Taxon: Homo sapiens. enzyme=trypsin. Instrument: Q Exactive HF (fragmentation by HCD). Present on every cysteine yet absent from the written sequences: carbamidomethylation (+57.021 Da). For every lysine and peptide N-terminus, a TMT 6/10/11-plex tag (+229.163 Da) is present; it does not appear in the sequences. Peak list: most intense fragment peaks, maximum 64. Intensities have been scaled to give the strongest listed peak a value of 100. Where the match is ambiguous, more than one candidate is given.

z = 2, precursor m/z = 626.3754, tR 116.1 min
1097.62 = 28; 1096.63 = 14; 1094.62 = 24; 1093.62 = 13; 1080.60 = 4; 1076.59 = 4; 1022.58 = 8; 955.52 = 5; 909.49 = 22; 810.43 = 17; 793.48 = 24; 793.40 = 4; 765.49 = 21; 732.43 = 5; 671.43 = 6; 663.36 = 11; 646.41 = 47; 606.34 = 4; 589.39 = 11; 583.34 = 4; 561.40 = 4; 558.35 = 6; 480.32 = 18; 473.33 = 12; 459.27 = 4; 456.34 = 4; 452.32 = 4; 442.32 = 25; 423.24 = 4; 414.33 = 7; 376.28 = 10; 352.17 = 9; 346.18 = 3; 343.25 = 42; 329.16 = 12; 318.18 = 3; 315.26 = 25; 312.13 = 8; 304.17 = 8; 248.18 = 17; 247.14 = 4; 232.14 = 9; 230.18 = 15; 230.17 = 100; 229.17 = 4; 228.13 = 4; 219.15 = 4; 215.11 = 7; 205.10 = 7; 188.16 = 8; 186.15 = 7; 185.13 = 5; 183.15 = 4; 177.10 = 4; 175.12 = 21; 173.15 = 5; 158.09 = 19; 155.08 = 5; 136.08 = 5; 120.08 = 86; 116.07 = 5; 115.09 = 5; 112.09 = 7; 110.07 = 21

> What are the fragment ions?
y1+ +R = 175.12; y2+ +G = 232.14; y3+ +N = 346.18; y4+ +L = 459.27; y5+ +F = 606.34; y6+ +G = 663.36; y7+ +F = 810.43; y8+ +V = 909.49; b1+ +L = 343.25; b2+ +V = 442.32; b3+ +F = 589.39; b4+ +G = 646.41; b5+ +F = 793.48; y1-NH3+ = 158.09; y2-NH3+ = 215.11; y3-NH3+ = 329.16; y7-NH3+ = 793.40; a1+ = 315.26; a2+ = 414.33; a3+ = 561.40; a5+ = 765.49; int FG-CO = 177.10; int FG = 205.10; int VF-CO = 219.15; int LN = 228.13; int VF = 247.14; int VFG = 304.17; int GFL = 318.18; int FGF = 352.17; imm R-NH3 = 112.09; imm F = 120.08; whole tag = 230.17

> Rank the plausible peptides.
{"LVFGFLNGR": "near certain"}

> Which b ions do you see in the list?
b1, b2, b3, b4 and b5.